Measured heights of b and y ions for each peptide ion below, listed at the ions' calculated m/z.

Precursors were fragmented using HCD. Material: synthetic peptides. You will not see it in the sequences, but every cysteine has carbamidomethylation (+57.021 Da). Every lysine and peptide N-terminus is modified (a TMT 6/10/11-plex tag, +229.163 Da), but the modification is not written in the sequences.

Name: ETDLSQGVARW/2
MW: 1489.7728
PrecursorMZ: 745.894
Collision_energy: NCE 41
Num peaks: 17
205.097 80 y1
359.213 320 b1
460.260 100 b2
575.287 999 b3
588.325 150 y5
643.849 110 b10²⁺
688.371 390 b4
716.384 80 y6
775.404 320 b5
803.416 150 y7
903.462 230 b6
916.500 819 y8
960.484 719 b7
1031.527 200 y9
1059.552 130 b8
1130.589 170 b9
1132.575 360 y10

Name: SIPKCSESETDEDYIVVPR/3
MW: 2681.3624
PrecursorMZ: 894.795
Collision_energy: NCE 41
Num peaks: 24
175.119 220 y1
272.172 509 y2
317.202 999 b1
371.240 180 y3
430.286 500 b2
442.802 90 b4²⁺
470.309 130 y4
522.817 70 b5²⁺
566.333 90 b6²⁺
583.393 50 y5
630.855 250 b7²⁺
674.371 120 b8²⁺
738.892 170 b9²⁺
746.456 689 y6
789.416 90 b10²⁺
846.929 240 b11²⁺
861.483 110 y7
911.451 70 b12²⁺
968.964 629 b13²⁺
990.525 260 y8
1050.496 100 b14²⁺
1105.552 50 y9
1127.049 140 y17²⁺
1206.600 70 y10

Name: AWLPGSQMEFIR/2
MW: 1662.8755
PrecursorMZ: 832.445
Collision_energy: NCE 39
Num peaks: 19
175.119 350 y1
288.203 50 y2
301.207 999 b1
435.271 180 y3
487.287 939 b2
532.763 20 y9²⁺
564.314 30 y4
600.371 589 b3
695.354 40 y5
754.445 50 b5
841.477 40 b6
910.445 20 y7
967.467 50 y8
969.536 70 b7
1064.519 509 y9
1100.576 10 b8
1177.603 100 y10
1229.619 30 b9
1363.683 70 y11

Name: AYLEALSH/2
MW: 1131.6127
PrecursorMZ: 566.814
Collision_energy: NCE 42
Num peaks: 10
156.077 999 y1
243.109 350 y2
301.207 260 b1
356.193 20 y3
464.271 410 b2
577.355 320 b3
706.397 749 b4
777.434 370 b5
890.518 50 b6
977.551 10 b7

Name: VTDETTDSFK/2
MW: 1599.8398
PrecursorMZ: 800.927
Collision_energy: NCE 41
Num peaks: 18
329.239 669 b1
376.276 629 y1
430.286 210 b2
523.344 270 y2
545.313 999 b3
610.376 979 y3
674.356 350 b4
725.403 180 y4
775.404 160 b5
826.451 160 y5
876.451 80 b6
927.498 180 y6
991.478 529 b7
1056.541 200 y7
1078.510 130 b8
1171.568 70 y8
1225.579 60 b9
1272.616 170 y9

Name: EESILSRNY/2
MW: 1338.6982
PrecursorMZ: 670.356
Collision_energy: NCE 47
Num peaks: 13
182.081 30 y1
296.124 30 y2
359.213 270 b1
452.225 30 y3
488.255 470 b2
522.798 30 b7²⁺
539.257 30 y4
575.287 999 b3
652.341 30 y5
688.371 390 b4
801.456 110 b5
852.457 50 y7
888.488 70 b6

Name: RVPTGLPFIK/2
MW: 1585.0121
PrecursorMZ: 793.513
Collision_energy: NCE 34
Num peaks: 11
376.276 999 y1
386.271 749 b1
485.340 270 b2
489.360 290 y2
733.481 949 y4
853.546 350 b6
903.586 80 y6
1097.667 130 b8
1101.687 549 y8
1200.755 280 y9
1210.751 90 b9

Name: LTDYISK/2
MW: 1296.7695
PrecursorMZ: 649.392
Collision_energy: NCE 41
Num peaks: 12
343.254 330 b1
376.276 250 y1
444.302 110 b2
463.308 500 y2
559.329 999 b3
576.392 170 y3
722.392 340 b4
739.455 260 y4
835.476 130 b5
854.482 70 y5
922.508 40 b6
955.530 120 y6

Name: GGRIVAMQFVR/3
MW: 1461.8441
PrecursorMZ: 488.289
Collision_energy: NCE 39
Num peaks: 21
175.119 939 y1
250.661 380 b3²⁺
274.187 80 y2
287.192 40 b1
356.737 40 b5²⁺
392.256 130 b6²⁺
421.256 120 y3
457.776 390 b7²⁺
482.276 40 y8²⁺
521.805 999 b8²⁺
549.314 220 y4
560.326 60 y9²⁺
588.837 40 y10²⁺
595.339 370 b9²⁺
644.873 190 b10²⁺
680.355 270 y5
751.392 470 y6
850.460 240 y7
914.544 30 b7
963.544 100 y8
1042.603 50 b8

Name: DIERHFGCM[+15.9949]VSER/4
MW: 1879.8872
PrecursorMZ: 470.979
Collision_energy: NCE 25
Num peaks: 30
175.119 126 y1
196.100 34 y3²⁺
245.635 23 y4²⁺
304.162 80 y2
319.152 34 y5²⁺
345.197 80 b1
362.196 103 b7³⁺
372.216 46 b4²⁺
391.194 999 y3
399.168 46 y6²⁺
415.540 344 b8³⁺
427.678 11 y7²⁺
440.746 207 b5²⁺
458.281 11 b2
464.551 448 b9³⁺
490.262 505 y4
497.574 46 b10³⁺
501.213 34 y8²⁺
512.906 69 y12³⁺
514.280 57 b6²⁺
526.585 34 b11³⁺
542.790 218 b7²⁺
587.324 23 b3
622.806 459 b8²⁺
637.297 92 y5
696.324 344 b9²⁺
743.425 11 b4
745.858 23 b10²⁺
797.328 23 y6
854.349 23 y7

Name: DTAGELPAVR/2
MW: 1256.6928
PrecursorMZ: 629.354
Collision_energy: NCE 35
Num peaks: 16
175.119 959 y1
274.187 60 y2
345.197 490 b1
442.277 290 y4
446.245 180 b2
517.282 150 b3
555.361 460 y5
574.303 210 b4
684.404 30 y6
703.346 999 b5
741.425 130 y7
812.462 140 y8
816.430 589 b6
913.510 420 y9
984.520 170 b8
1083.588 70 b9

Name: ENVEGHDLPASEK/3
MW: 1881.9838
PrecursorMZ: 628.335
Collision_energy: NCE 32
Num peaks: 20
376.276 50 y1
380.724 110 y5²⁺
437.266 10 y6²⁺
448.227 90 b6²⁺
473.256 10 b2
505.318 30 y2
505.741 999 b7²⁺
562.283 200 b8²⁺
572.324 30 b3
592.350 110 y3
610.809 30 b9²⁺
646.328 20 b10²⁺
663.387 80 y4
701.367 70 b4
758.388 110 b5
760.440 529 y5
873.524 50 y6
988.551 40 y7
1010.474 70 b7
1123.558 40 b8